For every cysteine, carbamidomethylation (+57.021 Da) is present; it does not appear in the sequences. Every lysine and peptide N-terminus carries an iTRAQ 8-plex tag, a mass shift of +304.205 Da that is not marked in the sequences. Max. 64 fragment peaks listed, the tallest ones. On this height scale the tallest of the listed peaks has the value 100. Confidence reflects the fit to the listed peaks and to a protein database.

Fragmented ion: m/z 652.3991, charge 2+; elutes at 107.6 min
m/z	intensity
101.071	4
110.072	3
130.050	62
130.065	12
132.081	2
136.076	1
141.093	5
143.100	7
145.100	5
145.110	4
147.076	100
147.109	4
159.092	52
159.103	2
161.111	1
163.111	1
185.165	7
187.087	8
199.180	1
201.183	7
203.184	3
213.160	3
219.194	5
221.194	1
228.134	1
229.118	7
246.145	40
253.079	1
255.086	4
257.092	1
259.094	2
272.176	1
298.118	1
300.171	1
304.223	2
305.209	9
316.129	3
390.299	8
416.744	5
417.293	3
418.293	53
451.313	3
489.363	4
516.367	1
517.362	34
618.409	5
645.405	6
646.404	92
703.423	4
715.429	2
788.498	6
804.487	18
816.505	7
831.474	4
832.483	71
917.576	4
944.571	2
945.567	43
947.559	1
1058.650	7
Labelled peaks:
101.071 imm. Q
130.050 y1-17
147.076 y1
159.092 imm. W
185.165 internal-IV-28
213.160 internal-IV
228.134 y2-18
229.118 y2-17
246.145 y2
272.176 internal-WI-28
298.118 internal-EW-18
300.171 internal-WI
305.209 cleaved tag
316.129 internal-EW
390.299 a1
418.293 b1
489.363 a2
517.362 b2
618.409 a3
646.404 b3
804.487 a4
832.483 b4
917.576 a5
945.567 b5
1058.650 b6
Candidate: LVEWIIVQ
P(correct): 99%
Could also be: n/a
Precursor mass error: -1.4 ppm
Intensity explained: 83%
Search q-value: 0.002
Protein match: Transgelin (TAGLN, Q01995)
Location: 30-37
Taxon: Homo sapiens
Neutral mass: 1302.784 Da
Peptide ends: one end was not made by the enzyme
Order taken from the database: none

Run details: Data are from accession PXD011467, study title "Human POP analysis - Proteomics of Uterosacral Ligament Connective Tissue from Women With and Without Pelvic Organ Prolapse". Derived from Homo sapiens. Sample conditions: material: uterosacral ligament connective tissue. For digestion, trypsin was used. Acquisition was done on Q Exactive.